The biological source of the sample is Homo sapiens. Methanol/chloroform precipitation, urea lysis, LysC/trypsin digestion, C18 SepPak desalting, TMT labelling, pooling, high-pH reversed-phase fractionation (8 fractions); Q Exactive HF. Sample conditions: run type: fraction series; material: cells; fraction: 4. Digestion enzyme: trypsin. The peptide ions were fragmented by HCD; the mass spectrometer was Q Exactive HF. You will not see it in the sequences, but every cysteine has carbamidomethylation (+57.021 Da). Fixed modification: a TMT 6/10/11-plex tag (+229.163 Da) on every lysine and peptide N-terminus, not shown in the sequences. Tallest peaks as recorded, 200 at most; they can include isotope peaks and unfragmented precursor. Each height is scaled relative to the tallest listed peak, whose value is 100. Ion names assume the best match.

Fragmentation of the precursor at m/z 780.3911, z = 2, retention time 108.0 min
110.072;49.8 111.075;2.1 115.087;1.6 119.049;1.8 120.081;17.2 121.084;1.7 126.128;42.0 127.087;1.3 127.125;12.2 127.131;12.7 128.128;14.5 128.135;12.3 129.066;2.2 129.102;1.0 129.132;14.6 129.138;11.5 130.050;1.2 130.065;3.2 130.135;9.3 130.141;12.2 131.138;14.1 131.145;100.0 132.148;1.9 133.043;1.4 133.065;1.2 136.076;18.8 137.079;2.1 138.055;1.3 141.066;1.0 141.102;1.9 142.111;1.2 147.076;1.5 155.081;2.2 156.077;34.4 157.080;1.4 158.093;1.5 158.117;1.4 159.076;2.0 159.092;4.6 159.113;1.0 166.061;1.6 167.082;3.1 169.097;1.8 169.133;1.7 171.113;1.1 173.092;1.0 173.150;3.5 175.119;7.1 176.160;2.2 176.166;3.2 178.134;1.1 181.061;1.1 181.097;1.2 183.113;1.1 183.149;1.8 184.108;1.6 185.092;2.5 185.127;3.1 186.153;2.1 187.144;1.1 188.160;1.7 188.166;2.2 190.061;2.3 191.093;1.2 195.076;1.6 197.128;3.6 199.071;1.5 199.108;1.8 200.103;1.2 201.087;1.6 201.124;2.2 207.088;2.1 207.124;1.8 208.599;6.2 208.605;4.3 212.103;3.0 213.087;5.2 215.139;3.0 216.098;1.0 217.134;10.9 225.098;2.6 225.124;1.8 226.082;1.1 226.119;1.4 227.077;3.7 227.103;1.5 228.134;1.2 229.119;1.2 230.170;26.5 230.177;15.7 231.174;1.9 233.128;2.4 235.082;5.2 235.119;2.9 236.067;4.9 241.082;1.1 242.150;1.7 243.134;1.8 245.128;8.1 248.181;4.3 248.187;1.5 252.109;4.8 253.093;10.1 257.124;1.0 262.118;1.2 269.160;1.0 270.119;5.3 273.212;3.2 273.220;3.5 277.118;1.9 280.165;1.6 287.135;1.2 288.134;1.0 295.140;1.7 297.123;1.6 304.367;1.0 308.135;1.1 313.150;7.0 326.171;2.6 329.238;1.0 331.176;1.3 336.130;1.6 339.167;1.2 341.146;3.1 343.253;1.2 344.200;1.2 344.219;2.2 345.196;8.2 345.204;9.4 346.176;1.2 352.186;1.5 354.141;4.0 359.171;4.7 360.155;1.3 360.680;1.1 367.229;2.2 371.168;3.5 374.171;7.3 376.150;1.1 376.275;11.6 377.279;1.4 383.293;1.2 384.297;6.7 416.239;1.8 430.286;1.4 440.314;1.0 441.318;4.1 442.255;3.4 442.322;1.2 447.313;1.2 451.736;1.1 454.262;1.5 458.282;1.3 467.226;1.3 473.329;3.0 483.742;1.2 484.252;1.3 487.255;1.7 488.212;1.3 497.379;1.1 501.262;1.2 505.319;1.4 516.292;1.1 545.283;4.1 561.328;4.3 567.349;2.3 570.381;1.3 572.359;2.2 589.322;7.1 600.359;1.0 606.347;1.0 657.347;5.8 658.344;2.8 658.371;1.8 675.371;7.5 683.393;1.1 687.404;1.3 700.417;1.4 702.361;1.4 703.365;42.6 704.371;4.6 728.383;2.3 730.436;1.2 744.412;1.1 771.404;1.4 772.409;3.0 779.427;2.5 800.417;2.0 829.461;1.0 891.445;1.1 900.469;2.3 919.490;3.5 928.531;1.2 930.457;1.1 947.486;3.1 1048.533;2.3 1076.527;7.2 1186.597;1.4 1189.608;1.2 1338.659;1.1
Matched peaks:
* 131.15 = tag reporter
* 110.07 = imm. H
* 703.37 = b_4
* 126.13 = tag reporter
* 156.08 = y_1
* 230.17 = cleaved tag
* 120.08 = imm. F
* 129.13 = tag reporter
* 128.13 = tag reporter
* 131.14 = tag reporter
* 127.13 = tag reporter
* 128.14 = tag reporter
* 127.13 = tag reporter
* 130.14 = tag reporter
* 129.14 = tag reporter
* 253.09 = y_2-NH3
* 130.14 = tag reporter
* 345.20 = b_1
* 675.37 = a_4
* 374.17 = internal PFE
* 1076.53 = b_7
* 589.32 = b_3
* 270.12 = y_2
* 252.11 = y_2-H2O
* 359.17 = internal PFN
* 704.37 = b_4 M+1
* 561.33 = a_3
* 354.14 = y_3-NH3
* 919.49 = a_6
* 371.17 = y_3
* 442.26 = b_2
* 947.49 = b_6
* 1048.53 = a_7
* 111.08 = imm. H M+1
* 800.42 = b_5
* 231.17 = cleaved tag M+1
* 132.15 = tag reporter M+1
* 121.08 = imm. F M+1
* 487.26 = internal PFEL
* 157.08 = y_1 M+1
* 488.21 = internal NPFE
* 484.25 = y_4
* 467.23 = y_4-NH3
* 1189.61 = b_8
* 930.46 = b_6-NH3
Sequences that fit:
  DPFNPFELTNH (99%)
Mods: only the fixed ones
Formula: C69[13C]4H103N16[15N]O21
Error: +3.7 ppm
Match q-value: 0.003
Source protein: Dipeptidyl peptidase 1 (CTSC, P53634)
Species: Homo sapiens
Residues whose order the peaks leave open: none